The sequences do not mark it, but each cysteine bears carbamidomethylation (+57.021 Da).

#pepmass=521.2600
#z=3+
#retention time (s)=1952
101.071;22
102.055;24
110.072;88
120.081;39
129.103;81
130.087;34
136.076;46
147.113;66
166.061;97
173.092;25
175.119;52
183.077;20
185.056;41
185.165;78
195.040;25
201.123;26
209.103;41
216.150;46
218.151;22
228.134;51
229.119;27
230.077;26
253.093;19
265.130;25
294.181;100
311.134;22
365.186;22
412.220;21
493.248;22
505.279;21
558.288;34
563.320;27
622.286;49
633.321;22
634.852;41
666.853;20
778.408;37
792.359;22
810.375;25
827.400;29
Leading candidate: DNGIRPSSLEQM(ox)AK (secure)
Mods: oxidation on M12; Elemental formula: C63H108N20O24S; Monoisotopic mass: 1560.7566 Da; Error: +1.0 ppm; Share of listed intensity explained: 35%; Backbone bonds with an ion: 7 of 13; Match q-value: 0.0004; Protein: Trifunctional enzyme subunit beta, mitochondrial (HADHB, P55084); Protein positions: 278-291; Measured neutral mass: 1560.758 Da; Residues the ladder does not order: D1-N2, G3-S8
Marked peaks:
* 147.113 = y1
* 218.151 = y2
* 365.186 = y3
* 493.248 = y4
* 622.286 = y5
* 666.853 = y12(2+)
* 230.077 = b2
* 827.400 = b8
* 129.103 = y1-H2O
* 130.087 = y1-NH3
* 201.123 = y2-NH3
* 558.288 = y5-CH4SO
* 634.852 = y12-CH4SO(2+)
* 810.375 = b8-NH3
* 101.071 = imm Q
* 102.055 = imm E

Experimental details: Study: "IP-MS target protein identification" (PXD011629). Recorded for this sample: material: SDS-PAGE gel band of immunoprecipitate; treatment: immunoprecipitation with monoclonal antibody; extract: antibody pull-down, in-gel digest. Digestion was done with trypsin. Ions fragmented via HCD.